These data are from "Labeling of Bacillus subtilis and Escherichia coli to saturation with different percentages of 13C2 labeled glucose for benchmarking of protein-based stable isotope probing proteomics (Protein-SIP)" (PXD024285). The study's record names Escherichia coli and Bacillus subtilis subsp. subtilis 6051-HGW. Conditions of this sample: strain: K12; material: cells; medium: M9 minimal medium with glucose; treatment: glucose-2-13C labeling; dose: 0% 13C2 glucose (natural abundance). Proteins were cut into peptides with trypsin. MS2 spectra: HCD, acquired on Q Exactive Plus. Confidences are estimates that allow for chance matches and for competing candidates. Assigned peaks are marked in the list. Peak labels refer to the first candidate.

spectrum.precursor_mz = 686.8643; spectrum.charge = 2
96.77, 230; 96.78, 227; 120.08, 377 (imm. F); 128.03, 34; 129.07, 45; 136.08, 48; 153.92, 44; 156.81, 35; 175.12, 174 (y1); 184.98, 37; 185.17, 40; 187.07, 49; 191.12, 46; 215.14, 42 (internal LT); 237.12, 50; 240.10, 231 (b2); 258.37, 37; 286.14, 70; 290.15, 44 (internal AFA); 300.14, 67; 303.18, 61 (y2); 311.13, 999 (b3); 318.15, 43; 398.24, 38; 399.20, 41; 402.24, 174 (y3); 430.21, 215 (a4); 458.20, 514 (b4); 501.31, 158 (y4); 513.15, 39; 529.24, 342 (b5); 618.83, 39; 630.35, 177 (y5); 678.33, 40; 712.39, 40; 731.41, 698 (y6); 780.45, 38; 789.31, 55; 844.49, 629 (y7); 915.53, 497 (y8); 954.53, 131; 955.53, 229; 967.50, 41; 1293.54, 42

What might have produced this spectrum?
[Gln->pyro-Glu]-QQAFALTEVVQR, confident, 99%

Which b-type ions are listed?
b2, b3, b4 and b5.

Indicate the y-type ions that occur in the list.
y1, y2, y3, y4, y5, y6, y7 and y8.